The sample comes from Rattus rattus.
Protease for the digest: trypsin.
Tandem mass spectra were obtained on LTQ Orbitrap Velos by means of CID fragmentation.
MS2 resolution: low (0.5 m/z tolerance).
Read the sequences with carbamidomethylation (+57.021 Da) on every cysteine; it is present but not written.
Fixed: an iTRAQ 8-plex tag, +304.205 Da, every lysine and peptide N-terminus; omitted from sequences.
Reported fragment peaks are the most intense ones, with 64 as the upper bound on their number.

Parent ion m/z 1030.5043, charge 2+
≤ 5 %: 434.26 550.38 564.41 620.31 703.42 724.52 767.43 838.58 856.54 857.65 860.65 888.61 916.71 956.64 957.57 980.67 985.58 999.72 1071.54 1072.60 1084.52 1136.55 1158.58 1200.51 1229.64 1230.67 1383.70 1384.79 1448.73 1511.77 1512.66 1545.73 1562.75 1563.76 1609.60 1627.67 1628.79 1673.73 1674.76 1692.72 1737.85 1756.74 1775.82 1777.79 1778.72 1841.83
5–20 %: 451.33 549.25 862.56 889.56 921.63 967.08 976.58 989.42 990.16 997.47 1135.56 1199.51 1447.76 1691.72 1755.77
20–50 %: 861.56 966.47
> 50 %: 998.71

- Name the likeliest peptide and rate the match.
  EDAM[Oxidation]AM[Oxidation]VDHCLK
Reliability: confident, 99%

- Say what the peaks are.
  y1 at 451.33, y2 at 564.41, y3 at 724.52, y4 at 861.56, y5 at 976.58, y10 at 1511.77, b1 at 434.26, b2 at 549.25, b3 at 620.31, b5 at 838.58, b7 at 1084.52, b8 at 1199.51, b11 at 1609.60, b2+i at 550.38, y4+i at 862.56, b8+i at 1200.51, y10+i at 1512.66